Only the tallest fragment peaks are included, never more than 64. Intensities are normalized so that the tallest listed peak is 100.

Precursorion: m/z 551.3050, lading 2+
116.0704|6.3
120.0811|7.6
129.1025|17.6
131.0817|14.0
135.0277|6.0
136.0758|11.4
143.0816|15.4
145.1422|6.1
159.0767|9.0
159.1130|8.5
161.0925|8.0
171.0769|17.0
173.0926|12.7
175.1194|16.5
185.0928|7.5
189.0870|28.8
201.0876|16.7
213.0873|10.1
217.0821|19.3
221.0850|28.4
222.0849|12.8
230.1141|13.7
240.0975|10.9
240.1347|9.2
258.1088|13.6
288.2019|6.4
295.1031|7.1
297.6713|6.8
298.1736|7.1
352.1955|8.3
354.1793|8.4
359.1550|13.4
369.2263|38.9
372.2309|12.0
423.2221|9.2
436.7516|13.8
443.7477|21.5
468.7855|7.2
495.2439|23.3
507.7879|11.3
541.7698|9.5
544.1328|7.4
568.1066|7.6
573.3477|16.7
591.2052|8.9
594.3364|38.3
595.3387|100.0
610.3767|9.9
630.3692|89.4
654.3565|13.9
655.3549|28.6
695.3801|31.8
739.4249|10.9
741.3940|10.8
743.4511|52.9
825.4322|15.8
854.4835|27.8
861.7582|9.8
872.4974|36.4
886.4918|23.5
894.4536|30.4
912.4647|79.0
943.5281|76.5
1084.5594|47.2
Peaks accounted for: y1 +R (175.1194), y5 (573.3477), y6 +G (630.3692), y7 +L (743.4511), y7^2 (372.2309), y8 +E (872.4974), y8^2 (436.7516), y9 +A (943.5281), y10^2 +A (507.7879), b2 +SA (159.0767), b3 +A (230.1141), b4 +E (359.1550), y8-18 (854.4835), a2 (131.0817)
Proposed sequence: SAAELGGKVNR - high, 99%
Mods: none
Elemental formula: C45H80N16O16
Calculated mass: 1100.5938 Da
Mass error: +1.5 ppm
Explained intensity: 31%
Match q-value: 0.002
Protein: Mitogen-activated protein kinase kinase kinase 14 (MAP3K14, Q99558)
Location: 643-653
Observed mass: 1100.595 Da

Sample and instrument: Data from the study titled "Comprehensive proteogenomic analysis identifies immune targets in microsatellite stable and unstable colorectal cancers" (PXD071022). Sample from Homo sapiens. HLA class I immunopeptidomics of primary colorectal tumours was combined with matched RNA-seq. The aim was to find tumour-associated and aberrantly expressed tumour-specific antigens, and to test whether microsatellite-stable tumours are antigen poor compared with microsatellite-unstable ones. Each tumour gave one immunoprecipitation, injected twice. Experimental condition: material: primary tumor tissue (colon); clinical group: colorectal adenocarcinoma; extract: HLA class I peptides (W6/32 immunoprecipitation). Protease treatment was omitted before the peptides were measured. The measurements were made on Orbitrap Ascend.